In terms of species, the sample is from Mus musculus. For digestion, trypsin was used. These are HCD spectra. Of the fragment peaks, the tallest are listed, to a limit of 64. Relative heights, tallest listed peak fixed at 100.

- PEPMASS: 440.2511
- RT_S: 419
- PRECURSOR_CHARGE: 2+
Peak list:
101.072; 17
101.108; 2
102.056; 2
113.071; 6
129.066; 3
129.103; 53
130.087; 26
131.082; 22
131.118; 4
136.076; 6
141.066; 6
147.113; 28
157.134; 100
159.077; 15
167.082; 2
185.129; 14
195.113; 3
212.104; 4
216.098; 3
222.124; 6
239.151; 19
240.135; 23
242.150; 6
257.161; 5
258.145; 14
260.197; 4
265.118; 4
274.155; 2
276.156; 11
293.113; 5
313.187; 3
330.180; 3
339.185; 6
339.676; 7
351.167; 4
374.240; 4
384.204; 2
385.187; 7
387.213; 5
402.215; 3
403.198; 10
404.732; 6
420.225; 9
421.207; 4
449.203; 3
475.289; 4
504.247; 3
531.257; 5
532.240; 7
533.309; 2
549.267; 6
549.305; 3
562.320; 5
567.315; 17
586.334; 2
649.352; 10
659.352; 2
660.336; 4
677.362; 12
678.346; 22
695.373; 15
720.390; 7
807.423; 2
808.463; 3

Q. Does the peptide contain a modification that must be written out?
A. No modifications to list.

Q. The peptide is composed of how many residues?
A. The peptide has 7 residues.

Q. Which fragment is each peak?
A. 147.113 (y1); 276.156 (y2); 567.315 (y4); 695.373 (y5); 808.463 (y6); 404.732 (y6²⁺); 185.129 (b2); 313.187 (b3); 129.103 (y1-H2O); 130.087 (y1-NH3); 258.145 (y2-H2O); 421.207 (y3-H2O); 549.305 (y4-H2O); 677.362 (y5-H2O); 678.346 (y5-NH3); 339.185 (y5-H2O²⁺); 339.676 (y5-NH3²⁺); 586.334 (b5-H2O); 157.134 (a2); 242.150 (LQ internal); 257.161 (QK internal); 265.118 (YE-CO internal); 293.113 (YE internal); 420.225 (QKY internal); 533.309 (LQKY internal); 549.267 (QKYE internal); 101.072 (immonium Q); 101.108 (immonium K); 102.056 (immonium E); 136.076 (immonium Y)

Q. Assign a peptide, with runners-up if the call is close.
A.
1. ALQKYEK (confidence 0.98)

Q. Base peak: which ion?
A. m/z: 157.134 | Ion: a2 | Description: the first 2 residues (AL), charge 1+, minus CO